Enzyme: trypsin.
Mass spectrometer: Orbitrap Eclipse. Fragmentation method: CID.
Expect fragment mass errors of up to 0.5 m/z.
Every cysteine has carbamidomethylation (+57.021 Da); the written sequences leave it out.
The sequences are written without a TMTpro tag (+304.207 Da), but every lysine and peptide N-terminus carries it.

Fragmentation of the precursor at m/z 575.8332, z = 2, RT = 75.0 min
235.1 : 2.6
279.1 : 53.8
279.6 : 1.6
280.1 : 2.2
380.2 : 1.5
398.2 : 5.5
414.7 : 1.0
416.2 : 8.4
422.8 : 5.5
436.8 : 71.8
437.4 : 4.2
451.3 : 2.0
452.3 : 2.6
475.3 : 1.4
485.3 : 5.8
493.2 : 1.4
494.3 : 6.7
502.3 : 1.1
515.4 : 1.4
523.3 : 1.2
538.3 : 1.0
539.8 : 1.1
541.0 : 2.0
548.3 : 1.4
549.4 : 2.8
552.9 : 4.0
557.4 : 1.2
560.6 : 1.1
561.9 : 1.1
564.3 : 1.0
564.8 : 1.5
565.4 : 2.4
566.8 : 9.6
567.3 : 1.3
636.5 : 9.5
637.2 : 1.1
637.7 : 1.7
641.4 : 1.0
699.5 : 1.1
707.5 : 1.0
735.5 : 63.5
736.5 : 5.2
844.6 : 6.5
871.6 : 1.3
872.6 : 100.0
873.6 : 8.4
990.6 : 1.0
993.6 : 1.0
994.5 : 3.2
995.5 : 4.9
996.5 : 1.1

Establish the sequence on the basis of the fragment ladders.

The precursor at m/z 575.8332 with charge 2+ has a neutral mass of 1149.652 Da.

Starting from a proton (1.007), the b series reads from the N-terminus:
b1 452.3: +451.3 = F with the terminal +304.21
b2 565.4: +113.1 = L/I
b3 636.5: +71.1 = A
b4 735.5: +99.0 = V
b5 872.6: +137.1 = H
Subtracting water and the last b ion from MH+: 260.0 = a gap that fits E + M, or F + L/I, or L/I + M(+15.99), or P + Y (order open)

From these steps alone: FLAVH<gap 260.0>. Each L may be isoleucine.

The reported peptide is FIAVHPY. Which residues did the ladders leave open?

PY accounts for the 260.0 gap (calc. 260.116).
Whole peptide: calculated 1149.651 Da, measured 1149.652.

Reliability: 99%
Peak assignments:
* 279.1 = y2
* 416.2 = y3
* 452.3 = b1
* 565.4 = b2
* 636.5 = b3
* 735.5 = b4
* 872.6 = b5
* 436.8 = b5^2
* 485.3 = b6^2
* 398.2 = y3-H2O
* 844.6 = a5
* 566.8 = precursor-H2O^2
* 736.5 = b4+i
* 873.6 = b5+i